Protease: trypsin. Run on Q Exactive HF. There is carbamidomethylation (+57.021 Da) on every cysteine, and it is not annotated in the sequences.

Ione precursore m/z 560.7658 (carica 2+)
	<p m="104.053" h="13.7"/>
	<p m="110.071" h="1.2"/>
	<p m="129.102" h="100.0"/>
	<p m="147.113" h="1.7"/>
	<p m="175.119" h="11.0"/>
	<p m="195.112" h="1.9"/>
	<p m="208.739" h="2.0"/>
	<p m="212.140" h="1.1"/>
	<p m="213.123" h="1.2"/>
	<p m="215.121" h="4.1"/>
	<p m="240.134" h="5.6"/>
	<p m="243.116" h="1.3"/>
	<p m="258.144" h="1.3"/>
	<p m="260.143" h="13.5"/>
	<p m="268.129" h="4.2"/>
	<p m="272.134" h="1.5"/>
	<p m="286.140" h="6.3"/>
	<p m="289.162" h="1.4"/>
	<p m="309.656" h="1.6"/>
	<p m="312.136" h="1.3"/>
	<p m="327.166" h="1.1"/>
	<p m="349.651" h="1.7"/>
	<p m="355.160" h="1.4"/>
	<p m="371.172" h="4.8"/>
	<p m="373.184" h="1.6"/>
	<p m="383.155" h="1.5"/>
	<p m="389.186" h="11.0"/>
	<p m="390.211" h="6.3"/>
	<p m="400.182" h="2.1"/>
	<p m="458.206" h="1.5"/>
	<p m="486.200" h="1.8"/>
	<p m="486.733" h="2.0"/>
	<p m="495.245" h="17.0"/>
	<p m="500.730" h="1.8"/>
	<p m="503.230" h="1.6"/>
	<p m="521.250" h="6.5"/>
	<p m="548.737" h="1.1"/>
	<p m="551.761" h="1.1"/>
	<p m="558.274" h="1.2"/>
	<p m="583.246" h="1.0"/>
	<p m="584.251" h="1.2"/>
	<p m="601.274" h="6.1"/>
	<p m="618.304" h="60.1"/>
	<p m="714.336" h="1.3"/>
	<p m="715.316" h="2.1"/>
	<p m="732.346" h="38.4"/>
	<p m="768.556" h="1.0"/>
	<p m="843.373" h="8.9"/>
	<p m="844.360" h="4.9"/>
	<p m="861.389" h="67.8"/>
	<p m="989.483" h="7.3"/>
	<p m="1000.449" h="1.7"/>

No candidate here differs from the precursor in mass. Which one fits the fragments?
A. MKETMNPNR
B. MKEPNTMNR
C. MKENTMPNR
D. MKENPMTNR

MKENPMTNR, listed as D.

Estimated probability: 0.99
Interpreted peaks: 104.05 = imm M, 175.12 = y1, 240.13 = int. KE-H2O, 243.12 = b2-NH3, 258.14 = int. KE, 260.14 = b2, 272.13 = y2-NH3, 289.16 = y2, 309.66 = y5(2+), 371.17 = b3-H2O, 373.18 = y3-NH3, 389.19 = b3, 390.21 = y3, 486.20 = b4-NH3, 486.73 = y8-NH3(2+), 495.25 = y8(2+), 503.23 = b4, 521.25 = y4, 551.76 = parent-H2O(2+), 601.27 = y5-NH3, 618.30 = y5, 714.34 = y6-H2O, 715.32 = y6-NH3, 732.35 = y6, 843.37 = y7-H2O, 844.36 = y7-NH3, 861.39 = y7, 989.48 = y8